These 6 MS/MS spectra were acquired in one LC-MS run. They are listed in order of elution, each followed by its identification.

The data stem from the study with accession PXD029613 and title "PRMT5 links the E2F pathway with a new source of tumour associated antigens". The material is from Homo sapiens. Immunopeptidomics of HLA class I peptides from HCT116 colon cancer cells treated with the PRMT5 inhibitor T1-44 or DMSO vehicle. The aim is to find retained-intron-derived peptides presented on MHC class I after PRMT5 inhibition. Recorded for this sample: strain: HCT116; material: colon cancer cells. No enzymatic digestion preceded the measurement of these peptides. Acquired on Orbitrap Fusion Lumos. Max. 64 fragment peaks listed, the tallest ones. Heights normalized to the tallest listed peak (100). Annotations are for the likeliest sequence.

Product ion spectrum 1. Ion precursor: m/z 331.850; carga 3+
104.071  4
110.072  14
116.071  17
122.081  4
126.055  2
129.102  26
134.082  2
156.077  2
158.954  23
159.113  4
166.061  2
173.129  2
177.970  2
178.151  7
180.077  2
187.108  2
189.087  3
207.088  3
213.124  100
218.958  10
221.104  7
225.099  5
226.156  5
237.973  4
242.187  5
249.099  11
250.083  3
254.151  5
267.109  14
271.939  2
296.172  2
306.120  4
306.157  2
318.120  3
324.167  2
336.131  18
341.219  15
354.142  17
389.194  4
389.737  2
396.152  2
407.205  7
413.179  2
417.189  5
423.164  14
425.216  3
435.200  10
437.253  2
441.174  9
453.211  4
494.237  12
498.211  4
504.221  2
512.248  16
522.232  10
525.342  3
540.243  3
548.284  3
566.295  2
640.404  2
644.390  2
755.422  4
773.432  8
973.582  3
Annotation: 116.071 (y1+), 213.124 (y2+), 341.219 (y3+), 640.404 (y6+), 354.142 (b3+), 441.174 (b4+), 540.243 (b5+), 336.131 (b3-H2O+), 423.164 (b4-H2O+), 522.232 (b5-H2O+), 189.087 (a2+), 413.179 (a4+), 512.248 (a5+), 159.113 (int. SV-CO), 187.108 (int. SV), 207.088 (int. HS-H2O), 225.099 (int. HS), 226.156 (int. KP), 242.187 (int. IK), 249.099 (int. EH-H2O), 267.109 (int. EH), 306.157 (int. HSV-H2O), 324.167 (int. HSV), 437.253 (int. HSVI), 453.211 (int. EHSV), 110.072 (immonium H)
Sequence: SEHSVIKPP (98%)
Monoisotopic mass: 992.5291 Da; Intensity explained: 61%; Order taken from the database: S1-H3

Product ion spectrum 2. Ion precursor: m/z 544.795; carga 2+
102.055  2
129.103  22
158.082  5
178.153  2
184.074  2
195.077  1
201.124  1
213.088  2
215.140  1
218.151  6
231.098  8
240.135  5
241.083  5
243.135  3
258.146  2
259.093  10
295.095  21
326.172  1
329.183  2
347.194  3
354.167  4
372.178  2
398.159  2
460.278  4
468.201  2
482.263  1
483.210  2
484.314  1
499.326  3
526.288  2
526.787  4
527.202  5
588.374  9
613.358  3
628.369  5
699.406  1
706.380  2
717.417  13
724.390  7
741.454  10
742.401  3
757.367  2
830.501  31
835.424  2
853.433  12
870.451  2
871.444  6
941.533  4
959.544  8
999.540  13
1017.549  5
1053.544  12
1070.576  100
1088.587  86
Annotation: 218.151 (y2+), 347.194 (y3+), 460.278 (y4+), 588.374 (y5+), 717.417 (y6+), 830.501 (y7+), 959.544 (y8+), 259.093 (b2+), 372.178 (b3+), 742.401 (b6+), 871.444 (b7+), 999.540 (b8+), 201.124 (y2-NH3+), 329.183 (y3-H2O+), 699.406 (y6-H2O+), 941.533 (y8-H2O+), 241.083 (b2-H2O+), 354.167 (b3-H2O+), 483.210 (b4-H2O+), 724.390 (b6-H2O+), 853.433 (b7-H2O+), 102.055 (a1+), 231.098 (a2+), 1088.587 (p+), 484.314 (int. LEKI), 499.326 (int. KIEK)
Sequence: EELEKIEKA (99%)
Monoisotopic mass: 1087.5761 Da; Intensity explained: 52%; Order taken from the database: none

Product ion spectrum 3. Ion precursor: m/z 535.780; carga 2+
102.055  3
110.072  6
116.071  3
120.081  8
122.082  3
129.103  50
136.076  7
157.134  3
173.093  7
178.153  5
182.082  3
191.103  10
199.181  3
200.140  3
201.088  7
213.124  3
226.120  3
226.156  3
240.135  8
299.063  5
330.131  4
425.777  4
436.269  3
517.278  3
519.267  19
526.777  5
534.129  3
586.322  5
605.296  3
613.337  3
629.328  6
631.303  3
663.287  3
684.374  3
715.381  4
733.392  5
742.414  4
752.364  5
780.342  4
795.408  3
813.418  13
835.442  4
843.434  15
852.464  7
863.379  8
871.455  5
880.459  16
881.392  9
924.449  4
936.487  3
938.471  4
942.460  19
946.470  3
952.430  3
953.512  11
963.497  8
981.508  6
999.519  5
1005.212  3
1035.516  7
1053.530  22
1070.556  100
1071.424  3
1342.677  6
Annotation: 191.103 (y2+), 613.337 (y5+), 684.374 (y6+), 813.418 (y7+), 942.460 (y8+), 586.322 (b5+), 733.392 (b6+), 880.459 (b7+), 981.508 (b8+), 173.093 (y2-H2O+), 795.408 (y7-H2O+), 924.449 (y8-H2O+), 240.135 (b2-H2O+), 715.381 (b6-H2O+), 963.497 (b8-H2O+), 852.464 (a7+), 953.512 (a8+), 526.777 (p-H2O++), 1070.556 (p+), 330.131 (int. EEA), 102.055 (immonium E), 120.081 (immonium F)
Sequence: KEEAKFFTA (99%)
Monoisotopic mass: 1069.5444 Da; Intensity explained: 49%; Order taken from the database: none

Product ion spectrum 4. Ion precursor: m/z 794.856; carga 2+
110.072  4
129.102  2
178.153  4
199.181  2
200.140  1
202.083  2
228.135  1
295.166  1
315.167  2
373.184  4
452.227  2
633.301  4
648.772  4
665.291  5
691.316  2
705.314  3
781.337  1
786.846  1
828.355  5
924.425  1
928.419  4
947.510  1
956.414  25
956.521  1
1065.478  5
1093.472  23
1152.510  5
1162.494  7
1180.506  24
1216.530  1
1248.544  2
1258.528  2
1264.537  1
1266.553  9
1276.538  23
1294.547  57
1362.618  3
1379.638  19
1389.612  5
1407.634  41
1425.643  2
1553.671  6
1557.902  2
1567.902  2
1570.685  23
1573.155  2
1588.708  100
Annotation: 295.166 (y2+), 633.301 (y5+), 924.425 (y7+), 1216.530 (y9+), 373.184 (b3+), 665.291 (b5+), 828.355 (b6+), 956.414 (b7+), 1093.472 (b8+), 1180.506 (b9+), 1294.547 (b10+), 1407.634 (b11+), 1162.494 (b9-H2O+), 1276.538 (b10-H2O+), 1389.612 (b11-H2O+), 928.419 (a7+), 1065.478 (a8+), 1152.510 (a9+), 1266.553 (a10+), 1379.638 (a11+), 1588.708 (p+), 200.140 (int. NL-CO), 202.083 (int. SN), 228.135 (int. NL), 315.167 (int. SNL), 452.227 (int. HSNL), 110.072 (immonium H)
Sequence: RTDYEYQHSNLY (99%)
Monoisotopic mass: 1587.6954 Da; Intensity explained: 85%; Order taken from the database: R1-D3, Y4-E5

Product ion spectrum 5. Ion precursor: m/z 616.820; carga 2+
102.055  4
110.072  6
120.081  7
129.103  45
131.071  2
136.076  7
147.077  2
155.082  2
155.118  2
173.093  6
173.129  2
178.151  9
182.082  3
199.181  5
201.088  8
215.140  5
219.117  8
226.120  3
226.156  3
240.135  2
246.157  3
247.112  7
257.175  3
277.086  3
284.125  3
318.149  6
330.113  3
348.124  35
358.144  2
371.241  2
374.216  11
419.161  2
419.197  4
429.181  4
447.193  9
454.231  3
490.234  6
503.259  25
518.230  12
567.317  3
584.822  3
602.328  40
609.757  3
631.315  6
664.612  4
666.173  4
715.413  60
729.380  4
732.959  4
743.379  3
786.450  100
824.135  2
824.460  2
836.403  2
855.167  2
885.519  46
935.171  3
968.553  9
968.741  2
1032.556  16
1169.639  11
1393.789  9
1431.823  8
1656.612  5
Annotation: 246.157 (y2+), 374.216 (y3+), 503.259 (y4+), 602.328 (y5+), 715.413 (y6+), 786.450 (y7+), 885.519 (y8+), 1032.556 (y9+), 201.088 (b2+), 348.124 (b3+), 447.193 (b4+), 518.230 (b5+), 631.315 (b6+), 968.553 (y9-CH4SO+), 284.125 (b3-CH4SO+), 330.113 (b3-H2O+), 429.181 (b4-H2O+), 454.231 (b5-CH4SO+), 567.317 (b6-CH4SO+), 173.093 (a2+), 419.197 (a4+), 490.234 (a5+), 584.822 (p-CH4SO++), 219.117 (int. M[Oxidation]V-CO), 247.112 (int. M[Oxidation]V), 277.086 (int. EM[Oxidation]), 318.149 (int. M[Oxidation]VA), 102.055 (immonium E)
Sequence: AEM[Oxidation]VALVEQRA (99%)
Monoisotopic mass: 1231.6231 Da; Intensity explained: 71%; Order taken from the database: A1-E2, R10-A11

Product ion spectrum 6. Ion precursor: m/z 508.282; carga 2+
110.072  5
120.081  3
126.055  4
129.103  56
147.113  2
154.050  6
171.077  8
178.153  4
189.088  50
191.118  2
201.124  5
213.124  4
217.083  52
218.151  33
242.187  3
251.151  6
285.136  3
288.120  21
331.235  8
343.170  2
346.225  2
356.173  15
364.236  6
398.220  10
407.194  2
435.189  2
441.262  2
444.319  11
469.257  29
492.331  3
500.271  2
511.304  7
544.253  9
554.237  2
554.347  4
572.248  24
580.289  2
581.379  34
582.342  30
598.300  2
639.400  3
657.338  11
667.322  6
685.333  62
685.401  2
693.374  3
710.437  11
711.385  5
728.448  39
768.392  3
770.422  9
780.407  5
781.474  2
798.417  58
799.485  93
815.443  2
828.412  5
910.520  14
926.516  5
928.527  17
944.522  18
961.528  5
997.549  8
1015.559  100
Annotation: 218.151 (y2+), 331.235 (y3+), 444.319 (y4+), 581.379 (y5+), 728.448 (y6+), 799.485 (y7+), 928.527 (y8+), 217.083 (b2+), 288.120 (b3+), 435.189 (b4+), 572.248 (b5+), 685.333 (b6+), 343.170 (b6++), 798.417 (b7+), 926.516 (b8+), 201.124 (y2-NH3+), 910.520 (y8-H2O+), 554.237 (b5-H2O+), 667.322 (b6-H2O+), 780.407 (b7-H2O+), 189.088 (a2+), 407.194 (a4+), 544.253 (a5+), 657.338 (a6+), 770.422 (a7+), 1015.559 (p+), 242.187 (int. IK), 251.151 (int. HL), 285.136 (int. FH), 356.173 (int. AFH), 364.236 (int. HLI), 398.220 (int. FHL), 469.257 (int. AFHL), 492.331 (int. HLIK), 511.304 (int. FHLI), 110.072 (immonium H), 120.081 (immonium F)
Sequence: SEAFHLIKA (99%)
Monoisotopic mass: 1014.5498 Da; Intensity explained: 80%; Order taken from the database: none